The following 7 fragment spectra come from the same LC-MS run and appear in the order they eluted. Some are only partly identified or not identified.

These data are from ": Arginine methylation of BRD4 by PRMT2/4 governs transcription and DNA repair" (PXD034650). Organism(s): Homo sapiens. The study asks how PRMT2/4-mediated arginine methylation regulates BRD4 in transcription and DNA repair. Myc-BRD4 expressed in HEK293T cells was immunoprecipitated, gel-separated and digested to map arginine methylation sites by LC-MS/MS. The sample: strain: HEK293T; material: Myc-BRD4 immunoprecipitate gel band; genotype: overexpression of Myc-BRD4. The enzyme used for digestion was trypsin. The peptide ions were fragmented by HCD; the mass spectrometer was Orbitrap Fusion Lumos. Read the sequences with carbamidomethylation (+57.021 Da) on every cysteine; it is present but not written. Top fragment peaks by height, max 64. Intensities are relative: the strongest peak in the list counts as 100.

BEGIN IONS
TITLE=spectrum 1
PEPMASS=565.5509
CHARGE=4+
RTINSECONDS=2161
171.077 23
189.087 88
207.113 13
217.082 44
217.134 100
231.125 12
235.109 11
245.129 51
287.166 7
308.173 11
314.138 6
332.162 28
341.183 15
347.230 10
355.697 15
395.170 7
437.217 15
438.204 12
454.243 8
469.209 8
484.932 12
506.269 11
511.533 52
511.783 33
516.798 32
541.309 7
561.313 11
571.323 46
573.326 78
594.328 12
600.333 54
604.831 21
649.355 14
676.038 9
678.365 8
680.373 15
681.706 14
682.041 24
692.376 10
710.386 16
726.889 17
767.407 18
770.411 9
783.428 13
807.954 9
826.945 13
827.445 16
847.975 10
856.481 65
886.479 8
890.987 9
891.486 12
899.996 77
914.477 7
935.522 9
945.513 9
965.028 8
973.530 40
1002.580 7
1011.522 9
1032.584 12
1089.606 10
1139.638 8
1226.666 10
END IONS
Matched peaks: 189.09 [a2] | 207.11 [FS-CO internal] | 217.08 [b2] | 217.13 [PF-CO internal] | 235.11 [FS internal] | 245.13 [PF internal] | 287.17 [y5++] | 314.14 [b3] | 332.16 [PFS internal] | 347.23 [y3] | 355.70 [y6++] | 511.53 [y18++++] | 511.78 [y18++++ 13C] | 516.80 [y9++] | 571.32 [y15+++] | 573.33 [y5] | 600.33 [y16+++] | 649.36 [y17+++] | 680.37 [PSLRPE internal] | 681.71 [y18+++] | 682.04 [y18+++ 13C] | 692.38 [y6-H2O] | 710.39 [y6] | 807.95 [y14++] | 847.98 [y15-NH3++] | 856.48 [y15++] | 890.99 [y16-H2O++] | 891.49 [y16-NH3++] | 900.00 [y16++] | 973.53 [y17++] | 1032.58 [y9]
Top hit: SEPFSPSLRPEPPKHPESIK, probability 99%
Protein: Bromodomain-containing protein 4 (BRD4, O60885)
Protein positions: 1122-1141
Protein's organism: Homo sapiens
Neutral mass: 2258.174 Da

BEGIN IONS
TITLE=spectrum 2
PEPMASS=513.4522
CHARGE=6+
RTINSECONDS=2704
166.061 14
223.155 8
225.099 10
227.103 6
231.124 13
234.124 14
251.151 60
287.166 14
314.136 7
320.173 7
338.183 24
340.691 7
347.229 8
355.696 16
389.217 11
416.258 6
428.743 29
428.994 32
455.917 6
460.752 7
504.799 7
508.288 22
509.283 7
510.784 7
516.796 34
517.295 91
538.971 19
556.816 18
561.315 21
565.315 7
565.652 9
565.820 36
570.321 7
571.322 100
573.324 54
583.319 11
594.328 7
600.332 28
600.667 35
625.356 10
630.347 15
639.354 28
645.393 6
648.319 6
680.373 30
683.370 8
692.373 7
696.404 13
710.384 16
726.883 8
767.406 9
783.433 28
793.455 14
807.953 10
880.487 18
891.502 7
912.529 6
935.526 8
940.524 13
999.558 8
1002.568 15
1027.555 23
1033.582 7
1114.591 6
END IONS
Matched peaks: 223.16 [a2] | 225.10 [HS internal] | 227.10 [EP internal] | 251.15 [b2] | 287.17 [y5++] | 314.14 [SEP internal] | 320.17 [b3-H2O] | 338.18 [b3] | 347.23 [y3] | 355.70 [y6++] | 508.29 [b9-H2O++] | 516.80 [y9++] | 517.30 [b9++] | 538.97 [y14+++] | 556.82 [b10-H2O++] | 565.82 [b10++] | 571.32 [y15+++] | 573.32 [y5] | 600.33 [y16+++] | 600.67 [y16+++ 13C] | 630.35 [b11-H2O++] | 639.35 [b11++] | 680.37 [PSLRPE internal] | 692.37 [y6-H2O] | 696.40 [PIIRSE internal] | 710.38 [y6] | 807.95 [y14++] | 935.53 [y8] | 1033.58 [b9]
Top hit: IHSPIIRSEPFSPSLRPEPPKHPESIK, probability 90%
Protein: Bromodomain-containing protein 4 (BRD4, O60885)
Protein positions: 1115-1141
Protein's organism: Homo sapiens
Neutral mass: 3074.670 Da

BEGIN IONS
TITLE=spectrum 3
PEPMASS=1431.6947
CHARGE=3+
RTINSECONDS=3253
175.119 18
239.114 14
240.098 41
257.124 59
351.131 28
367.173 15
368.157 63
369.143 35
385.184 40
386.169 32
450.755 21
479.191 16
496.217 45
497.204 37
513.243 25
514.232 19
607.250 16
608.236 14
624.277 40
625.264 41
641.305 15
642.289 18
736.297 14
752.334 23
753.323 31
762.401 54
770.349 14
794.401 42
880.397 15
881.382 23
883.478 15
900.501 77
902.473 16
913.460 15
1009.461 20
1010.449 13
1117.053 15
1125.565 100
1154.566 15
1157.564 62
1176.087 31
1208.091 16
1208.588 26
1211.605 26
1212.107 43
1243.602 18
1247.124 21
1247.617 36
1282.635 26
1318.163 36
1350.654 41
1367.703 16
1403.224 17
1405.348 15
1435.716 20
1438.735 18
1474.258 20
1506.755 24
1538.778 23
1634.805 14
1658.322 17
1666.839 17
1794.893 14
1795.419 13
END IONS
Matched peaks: 175.12 [y1] | 240.10 [b2-H2O] | 257.12 [QQ internal] | 368.16 [b3-H2O] | 369.14 [b3-NH3] | 385.18 [QQQ internal] | 386.17 [b3] | 450.76 [y7++] | 496.22 [b4-H2O] | 497.20 [b4-NH3] | 513.24 [QQQQ internal] | 514.23 [b4] | 624.28 [b5-H2O] | 625.26 [b5-NH3] | 642.29 [b5] | 752.33 [b6-H2O] | 753.32 [b6-NH3] | 762.40 [y13-CH4SO++] | 770.35 [b6] | 794.40 [y13++] | 880.40 [b7-H2O] | 881.38 [b7-NH3] | 883.48 [y7-NH3] | 900.50 [y7] | 1125.57 [y20-CH4SO++] | 1157.56 [y20++] | 1176.09 [y21-CH4SO++] | 1208.09 [y21++] | 1208.59 [y21++ 13C] | 1211.61 [y22-CH4SO++] | 1212.11 [y22-CH4SO++ 13C] | 1243.60 [y22++]
Top hit: QEQQQQQQQQAAAVAAAATPQAQSSQPQSM[Oxidation]LDQQRELAR, probability 90%
Protein: Bromodomain-containing protein 4 (BRD4, O60885)
Protein positions: 1291-1329
Protein's organism: Homo sapiens
Neutral mass: 4292.062 Da

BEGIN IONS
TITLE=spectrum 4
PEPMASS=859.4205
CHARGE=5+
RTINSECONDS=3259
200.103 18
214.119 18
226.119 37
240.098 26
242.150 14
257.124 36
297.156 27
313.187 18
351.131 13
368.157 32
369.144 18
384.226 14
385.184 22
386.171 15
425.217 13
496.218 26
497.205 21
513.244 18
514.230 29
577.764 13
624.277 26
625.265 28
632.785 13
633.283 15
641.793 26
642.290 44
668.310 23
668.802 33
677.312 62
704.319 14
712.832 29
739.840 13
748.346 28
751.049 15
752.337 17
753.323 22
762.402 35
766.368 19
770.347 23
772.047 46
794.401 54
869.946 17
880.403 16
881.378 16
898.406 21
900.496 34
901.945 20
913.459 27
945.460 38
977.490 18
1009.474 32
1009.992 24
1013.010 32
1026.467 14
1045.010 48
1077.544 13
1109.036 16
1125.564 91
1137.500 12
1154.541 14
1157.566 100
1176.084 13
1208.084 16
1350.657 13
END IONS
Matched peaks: 200.10 [QA internal] | 214.12 [AAA internal] | 226.12 [PQ internal] | 240.10 [b2-H2O] | 242.15 [AAV internal] | 257.12 [QQ internal] | 297.16 [PQA internal] | 313.19 [AAAV internal] | 368.16 [b3-H2O] | 369.14 [b3-NH3] | 385.18 [QQQ internal] | 386.17 [b3] | 425.22 [PQAQ internal] | 496.22 [b4-H2O] | 497.21 [b4-NH3] | 513.24 [QQQQ internal] | 514.23 [b4] | 624.28 [b5-H2O] | 625.27 [b5-NH3] | 642.29 [b5] | 752.34 [b6-H2O] | 753.32 [b6-NH3] | 762.40 [y13-CH4SO++] | 770.35 [b6] | 772.05 [y20+++] | 794.40 [y13++] | 869.95 [y15-CH4SO++] | 880.40 [b7-H2O] | 881.38 [b7-NH3] | 898.41 [b7] | 900.50 [y7] | 901.95 [y15++] | 913.46 [y16-CH4SO++] | 945.46 [y16++] | 977.49 [y17-CH4SO++] | 1009.47 [y17++] | 1013.01 [y18-CH4SO++] | 1026.47 [b8] | 1045.01 [y18++] | 1109.04 [y19++] | 1125.56 [y20-CH4SO++] | 1137.50 [b9-NH3] | 1154.54 [b9] | 1157.57 [y20++] | 1176.08 [y21-CH4SO++] | 1208.08 [y21++]
Top hit: QEQQQQQQQQAAAVAAAATPQAQSSQPQSM[Oxidation]LDQQRELAR, probability 90%
Protein: Bromodomain-containing protein 4 (BRD4, O60885)
Protein positions: 1291-1329
Protein's organism: Homo sapiens
Neutral mass: 4292.066 Da

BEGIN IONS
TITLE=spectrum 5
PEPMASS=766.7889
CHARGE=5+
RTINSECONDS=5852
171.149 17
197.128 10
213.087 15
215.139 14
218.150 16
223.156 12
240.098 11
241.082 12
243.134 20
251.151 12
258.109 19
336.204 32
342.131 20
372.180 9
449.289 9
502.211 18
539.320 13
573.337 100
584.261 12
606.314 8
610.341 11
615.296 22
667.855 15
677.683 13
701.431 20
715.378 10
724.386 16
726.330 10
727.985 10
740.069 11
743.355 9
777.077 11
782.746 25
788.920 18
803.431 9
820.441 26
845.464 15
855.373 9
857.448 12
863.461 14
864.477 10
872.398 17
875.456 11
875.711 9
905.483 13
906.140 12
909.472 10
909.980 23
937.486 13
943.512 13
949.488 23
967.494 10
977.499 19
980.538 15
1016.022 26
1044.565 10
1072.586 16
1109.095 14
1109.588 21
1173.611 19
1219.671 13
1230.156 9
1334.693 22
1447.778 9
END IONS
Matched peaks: 218.15 [y2] | 372.18 [ELE internal] | 502.21 [b4] | 615.30 [b5] | 726.33 [b6-NH3] | 743.36 [b6] | 782.75 [y20+++] | 820.44 [y21+++] | 855.37 [b7-NH3] | 872.40 [b7] | 906.14 [y23+++] | 1044.57 [y18++] | 1109.10 [y19++] | 1109.59 [y19++ 13C] | 1173.61 [y20++] | 1230.16 [y21++]
Top hit: MQQNIQELEEQLEEEESARQKLQLEKVTTEAK, probability 90%
Protein: Myosin-9 (MYH9, P35579)
Protein positions: 941-972
Protein's organism: Homo sapiens
Neutral mass: 3828.908 Da

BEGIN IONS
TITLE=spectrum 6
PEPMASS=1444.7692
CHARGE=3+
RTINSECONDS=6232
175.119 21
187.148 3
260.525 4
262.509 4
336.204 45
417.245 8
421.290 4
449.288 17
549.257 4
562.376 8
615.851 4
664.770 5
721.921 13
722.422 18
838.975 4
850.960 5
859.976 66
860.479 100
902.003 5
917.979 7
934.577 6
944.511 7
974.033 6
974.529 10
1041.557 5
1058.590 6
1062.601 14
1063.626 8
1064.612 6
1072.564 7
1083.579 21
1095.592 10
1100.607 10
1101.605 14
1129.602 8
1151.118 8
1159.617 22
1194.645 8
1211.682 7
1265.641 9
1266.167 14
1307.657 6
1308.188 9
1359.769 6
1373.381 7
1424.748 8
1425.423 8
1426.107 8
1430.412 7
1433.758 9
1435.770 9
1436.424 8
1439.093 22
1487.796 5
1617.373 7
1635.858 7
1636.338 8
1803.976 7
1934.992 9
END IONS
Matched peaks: 175.12 [y1] | 336.20 [b3] | 417.25 [y3] | 421.29 [a4] | 449.29 [b4] | 562.38 [b5] | 721.92 [y12++] | 722.42 [y12++ 13C] | 850.96 [y14-H2O++] | 859.98 [y14++] | 860.48 [y14++ 13C] | 902.00 [b16++] | 974.03 [y16++] | 974.53 [y16++ 13C] | 1062.60 [b9] | 1072.56 [b19++] | 1083.58 [y9-NH3] | 1100.61 [y9] | 1101.61 [y9 13C] | 1151.12 [y19-NH3++] | 1159.62 [y19++] | 1211.68 [y10-NH3] | 1265.64 [y21++] | 1359.77 [b12] | 1439.09 [p-NH3+++] | 1635.86 [y28++]
Top hit: VVHIIQSREPSLKNSNPDEIEIDFETLKPSTLRELER, probability 90%
Protein: Bromodomain-containing protein 4 (BRD4, O60885)
Protein positions: 633-669
Protein's organism: Homo sapiens
Neutral mass: 4331.286 Da

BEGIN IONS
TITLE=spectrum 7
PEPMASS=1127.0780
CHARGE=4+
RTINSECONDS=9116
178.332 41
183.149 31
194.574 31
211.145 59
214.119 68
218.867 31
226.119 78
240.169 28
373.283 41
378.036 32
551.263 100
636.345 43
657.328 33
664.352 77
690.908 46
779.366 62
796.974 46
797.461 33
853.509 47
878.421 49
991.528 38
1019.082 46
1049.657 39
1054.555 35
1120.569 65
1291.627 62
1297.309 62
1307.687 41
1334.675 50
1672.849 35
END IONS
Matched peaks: 373.28 [y3] | 551.26 [b5] | 664.35 [b6] | 779.37 [b7] | 878.42 [b8] | 991.53 [b9] | 1120.57 [b10] | 1291.63 [b12]
Top hit: LGEHNIDVLEGNEQFINAAK[Methyl]IITHPNFNGNTLDNDIM[Oxidation]LIK, probability 60%
Neutral mass: 4504.283 Da